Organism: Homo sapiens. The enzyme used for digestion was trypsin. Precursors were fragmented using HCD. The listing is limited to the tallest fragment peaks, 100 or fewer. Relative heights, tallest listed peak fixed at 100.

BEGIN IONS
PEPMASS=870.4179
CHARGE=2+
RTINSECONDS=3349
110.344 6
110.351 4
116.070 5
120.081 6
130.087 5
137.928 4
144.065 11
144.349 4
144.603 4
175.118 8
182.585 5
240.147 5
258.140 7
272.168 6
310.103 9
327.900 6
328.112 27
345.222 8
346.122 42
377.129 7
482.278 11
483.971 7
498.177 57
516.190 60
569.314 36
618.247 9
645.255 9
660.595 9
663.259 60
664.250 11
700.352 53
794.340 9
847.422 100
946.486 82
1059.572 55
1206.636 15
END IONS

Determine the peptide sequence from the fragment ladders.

With a charge of 2+, the precursor at m/z 870.4179 amounts to 1738.821 Da as a neutral molecule.

y series from the C-terminal end, starting value H2O + H+ (19.018):
y1 175.118: +156.100 = R
y3 345.222: +170.104 = a gap that fits A + V, or G + L/I (order open)
y4 482.278: +137.056 = H
y5 569.314: +87.036 = S
y6 700.352: +131.038 = M
y7 847.422: +147.070 = F
y8 946.486: +99.064 = V
y9 1059.572: +113.086 = L/I
y10 1206.636: +147.064 = F
What is left from the last y ion to MH+: 533.19 = a gap that this step does not resolve

b series, reading in from the N-terminus, initial value a proton (1.007):
b1 144.065: +143.058 = T with the terminal +42.01
b3 346.122: +202.057 = a gap that fits D + S (order open)

The complement of y 1206.636 lies 188.08 from b 346.122: a gap that fits G + M, or S + T (order open)

Combined: (ac)-T<gap 202.057><gap 188.08>FLVFMSH<gap 170.104>R. These steps give only the mass of each gap. Any L could be I.

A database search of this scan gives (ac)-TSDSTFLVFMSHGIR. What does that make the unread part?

SD accounts for the 202.057 gap (calc. 202.059).
ST accounts for the 188.08 gap (calc. 188.080).
GI accounts for the 170.104 gap (calc. 170.106).
The whole peptide comes to 1738.835 Da, against 1738.821 measured.

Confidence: secure, 99%
Annotation:
| m/z | ion |
|---|---|
| 847.422 | y7 |
| 946.486 | y8 |
| 516.190 | b5-H2O |
| 663.259 | b6-H2O |
| 1059.572 | y9 |
| 700.352 | y6 |
| 346.122 | b3 |
| 569.314 | y5 |
| 328.112 | b3-H2O |
| 1206.636 | y10 |
| 144.065 | b1 |
| 482.278 | y4 |
| 175.118 | y1 |
| 345.222 | y3 |
| 120.081 | imm F |
| 116.070 | a1 |